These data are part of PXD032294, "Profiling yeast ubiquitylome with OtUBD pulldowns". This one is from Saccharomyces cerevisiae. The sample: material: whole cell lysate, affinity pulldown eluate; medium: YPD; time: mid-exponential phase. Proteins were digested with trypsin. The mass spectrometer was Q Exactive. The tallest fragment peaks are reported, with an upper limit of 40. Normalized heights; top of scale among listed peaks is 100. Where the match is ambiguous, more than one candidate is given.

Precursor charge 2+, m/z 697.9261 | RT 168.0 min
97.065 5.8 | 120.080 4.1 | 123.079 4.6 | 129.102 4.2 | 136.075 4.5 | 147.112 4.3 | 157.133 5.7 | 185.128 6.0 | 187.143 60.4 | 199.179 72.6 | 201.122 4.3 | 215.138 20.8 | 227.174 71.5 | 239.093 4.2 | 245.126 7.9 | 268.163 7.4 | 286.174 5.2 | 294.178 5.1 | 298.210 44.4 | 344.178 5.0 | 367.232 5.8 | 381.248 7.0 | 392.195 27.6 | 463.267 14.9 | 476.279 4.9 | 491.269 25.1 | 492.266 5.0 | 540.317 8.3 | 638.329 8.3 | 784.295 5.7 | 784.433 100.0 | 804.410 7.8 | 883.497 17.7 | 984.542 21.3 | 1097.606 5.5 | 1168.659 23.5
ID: LLALTVPFFVFK (firm, 99%)
PTMs: none | Calculated monoisotopic mass: 1393.8373 Da | Share of listed intensity explained: 83% | Cleavages seen: 8 of 11 | Protein: Golgi to ER traffic protein 1 (GET1, P53192) | Protein positions: 105-116 | Protein's organism: Saccharomyces cerevisiae | Residues whose order the peaks leave open: P7-F8, F9-V10
Assigned peaks:
m/z 120.080: F immonium
m/z 129.102: y1-18
m/z 147.112: y1
m/z 157.133: internal LA-28
m/z 185.128: internal LA
m/z 187.143: internal LT-28
m/z 199.179: a2
m/z 201.122: internal TV
m/z 215.138: internal LT
m/z 227.174: b2
m/z 245.126: internal PF
m/z 268.163: internal ALT-18
m/z 286.174: internal ALT
m/z 294.178: y2
m/z 298.210: b3
m/z 392.195: internal PFF
m/z 540.317: y4
m/z 638.329: internal PFFVF
m/z 784.433: y6
m/z 883.497: y7
m/z 984.542: y8
m/z 1168.659: y10